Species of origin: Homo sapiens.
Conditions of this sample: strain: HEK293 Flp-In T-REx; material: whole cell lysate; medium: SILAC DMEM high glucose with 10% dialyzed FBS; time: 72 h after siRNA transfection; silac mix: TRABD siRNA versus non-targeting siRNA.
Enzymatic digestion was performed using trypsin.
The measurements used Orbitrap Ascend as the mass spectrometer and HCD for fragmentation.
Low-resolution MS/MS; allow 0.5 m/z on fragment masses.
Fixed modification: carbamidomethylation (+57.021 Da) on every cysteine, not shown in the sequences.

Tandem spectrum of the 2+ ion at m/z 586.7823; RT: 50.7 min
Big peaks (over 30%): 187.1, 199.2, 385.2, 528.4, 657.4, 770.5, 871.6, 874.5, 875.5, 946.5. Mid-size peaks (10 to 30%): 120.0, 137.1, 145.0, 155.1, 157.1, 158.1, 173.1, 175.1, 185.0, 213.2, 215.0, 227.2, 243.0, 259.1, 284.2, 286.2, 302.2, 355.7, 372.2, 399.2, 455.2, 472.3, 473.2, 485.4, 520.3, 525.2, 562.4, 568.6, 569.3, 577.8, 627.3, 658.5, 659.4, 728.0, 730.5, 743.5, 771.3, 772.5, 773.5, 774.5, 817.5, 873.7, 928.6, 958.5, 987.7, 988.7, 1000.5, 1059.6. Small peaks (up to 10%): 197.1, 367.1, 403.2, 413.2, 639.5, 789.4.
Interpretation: DGETLEELMK[Label:13C(6)15N(2)]
Conf.: 99%
Modifications: a heavy SILAC label on K10
Theoretical neutral mass: 1171.5522 Da
Precursor mass error: -1.8 ppm
Intensity explained: 38%
Protein: Plastin-3 (PLS3, P13797)
Organism: Homo sapiens
Order not shown by the fragments: D1-G2
Annotated peaks:
y1 155.1
y2 286.2
y3 399.2
y4 528.4
y5 657.4
y6 770.5
y7 871.6
y8 1000.5
b2 173.1
b3 302.2
b4 403.2
y1-H2O 137.1
b3-H2O 284.2
b4-H2O 385.2
b6-H2O 627.3
a2 145.0
prec-H2O^2+ 577.8
y5 iso1 658.5